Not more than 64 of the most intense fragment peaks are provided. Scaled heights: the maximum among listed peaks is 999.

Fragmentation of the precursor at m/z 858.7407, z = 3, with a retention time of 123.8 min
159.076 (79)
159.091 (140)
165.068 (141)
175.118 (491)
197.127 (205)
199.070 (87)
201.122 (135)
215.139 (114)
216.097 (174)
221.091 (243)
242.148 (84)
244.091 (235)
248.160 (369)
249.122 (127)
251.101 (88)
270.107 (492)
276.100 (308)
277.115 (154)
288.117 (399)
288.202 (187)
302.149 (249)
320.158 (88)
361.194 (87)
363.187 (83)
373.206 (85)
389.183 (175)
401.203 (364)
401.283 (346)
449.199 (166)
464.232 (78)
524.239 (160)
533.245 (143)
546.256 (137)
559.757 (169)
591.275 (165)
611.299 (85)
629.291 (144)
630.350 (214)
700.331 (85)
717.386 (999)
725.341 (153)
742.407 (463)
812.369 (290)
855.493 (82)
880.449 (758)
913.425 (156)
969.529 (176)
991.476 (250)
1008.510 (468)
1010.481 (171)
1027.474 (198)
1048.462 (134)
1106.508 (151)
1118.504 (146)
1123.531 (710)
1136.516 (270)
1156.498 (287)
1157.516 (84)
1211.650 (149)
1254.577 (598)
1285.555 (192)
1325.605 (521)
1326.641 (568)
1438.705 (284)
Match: YGVEAASTANTALAMDQYSNDLLR (prob. 99%)
Mods: none
Share of listed intensity explained: 52%
Bond coverage: 15 of 23
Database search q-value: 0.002
Peak assignments: 159.076 int. AS, 175.118 y1, 216.097 int. NT, 221.091 b2, 244.091 int. DQ, 251.101 int. YS, 288.202 y2, 302.149 b3-H2O, 320.158 b3, 401.283 y3, 449.199 b4, 591.275 b6, 630.350 y5, 717.386 y6, 880.449 y7, 991.476 y8-NH3, 1008.510 y8, 1048.462 b11-NH3, 1106.508 y9-NH3, 1118.504 b12-H2O, 1123.531 y9, 1136.516 b12, 1254.577 y10, 1325.605 y11, 1438.705 y12

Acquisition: The proteins were cleaved with trypsin. Acquisition instrument: Q Exactive.